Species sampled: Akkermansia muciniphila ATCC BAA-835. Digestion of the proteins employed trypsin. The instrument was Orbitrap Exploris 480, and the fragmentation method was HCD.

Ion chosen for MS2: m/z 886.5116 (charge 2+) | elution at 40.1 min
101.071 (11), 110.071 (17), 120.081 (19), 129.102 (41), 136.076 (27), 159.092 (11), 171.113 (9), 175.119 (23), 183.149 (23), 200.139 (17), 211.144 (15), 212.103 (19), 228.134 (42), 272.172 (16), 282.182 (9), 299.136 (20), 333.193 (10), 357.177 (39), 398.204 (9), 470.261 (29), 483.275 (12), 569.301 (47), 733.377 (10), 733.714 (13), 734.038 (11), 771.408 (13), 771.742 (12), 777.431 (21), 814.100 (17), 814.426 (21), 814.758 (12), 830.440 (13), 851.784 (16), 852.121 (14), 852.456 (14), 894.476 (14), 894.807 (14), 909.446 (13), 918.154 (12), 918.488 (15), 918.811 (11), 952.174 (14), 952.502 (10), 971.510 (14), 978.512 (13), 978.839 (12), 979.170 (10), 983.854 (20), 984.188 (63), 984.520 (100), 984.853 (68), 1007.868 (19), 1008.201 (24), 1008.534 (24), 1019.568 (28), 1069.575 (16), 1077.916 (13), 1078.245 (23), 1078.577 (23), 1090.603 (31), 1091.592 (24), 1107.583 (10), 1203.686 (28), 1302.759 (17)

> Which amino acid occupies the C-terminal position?
K, lysine.

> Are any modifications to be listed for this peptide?
No, none to report.

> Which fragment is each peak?
  333.193 y2+ +WK
  777.431 y6+
  1019.568 y9+ +GGK
  1090.603 y10+ +A
  1203.686 y11+ +L
  1302.759 y12+ +V
  228.134 b2+ +NL
  357.177 b3+ +E
  470.261 b4+ +I
  129.102 y1-H2O+
  200.139 a2+
  120.081 immonium F
  159.092 immonium W

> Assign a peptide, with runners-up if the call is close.
1) NLEIVLAGGKPLSFWK (confidence 0.99)

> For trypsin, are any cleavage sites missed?
Count: 0.

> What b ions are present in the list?
b2, b3 and b4.

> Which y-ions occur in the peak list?
y2, y6, y9, y10, y11 and y12.

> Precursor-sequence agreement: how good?
That is an error of +3.0 ppm, since the calculated m/z is 886.5089.